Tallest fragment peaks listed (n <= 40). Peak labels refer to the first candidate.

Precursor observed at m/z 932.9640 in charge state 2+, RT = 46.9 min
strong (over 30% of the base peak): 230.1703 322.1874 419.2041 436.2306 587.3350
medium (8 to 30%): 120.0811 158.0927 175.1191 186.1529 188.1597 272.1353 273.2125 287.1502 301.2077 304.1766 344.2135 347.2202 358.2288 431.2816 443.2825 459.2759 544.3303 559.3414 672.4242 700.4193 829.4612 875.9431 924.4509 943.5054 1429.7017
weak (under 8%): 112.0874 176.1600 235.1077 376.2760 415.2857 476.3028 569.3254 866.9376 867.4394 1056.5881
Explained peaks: y3 at 436.2306; b1 at 301.2077; b2 at 358.2288; b3 at 459.2759; b4 at 587.3350; b5 at 700.4193; b6 at 829.4612; b7 at 943.5054; b8 at 1056.5881; b11 at 1429.7017; b13 2+ at 866.9376; y2-NH3 at 272.1353; y3-NH3 at 419.2041; b4-H2O at 569.3254; a1 at 273.2125; a3 at 431.2816; a4 at 559.3414; a5 at 672.4242; prec-NH3 2+ at 924.4509; FR internal at 304.1766; Imm-R-NH3 at 112.0874; Imm-F at 120.0811; whole tag at 230.1703; b13 2+ iso1 at 867.4394
Sequence: (+229.16)-AGTQIENIEEDFRN (0.99)
Mods: a TMT 6/10/11-plex tag on the N-terminus | Elemental formula: C76[13C]4H126N21[15N]O29 | Theoretical neutral mass: 1863.9166 Da | Order not fixed by the main ion series: E9-D11, F12-R13

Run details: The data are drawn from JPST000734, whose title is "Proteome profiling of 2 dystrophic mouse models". The sample derives from Mus musculus. Sample details: strain: C57BL/6 background; material: tibialis anterior muscle; health: mixed: healthy and Duchenne muscular dystrophy models; time: 80 weeks of age; multiplexed genotypes: wild type, mdx, mdx52 (3 mice each); fraction: IEF fraction 18. The enzyme used for digestion was trypsin. The instrument in this experiment was Q Exactive; ions were fragmented by HCD.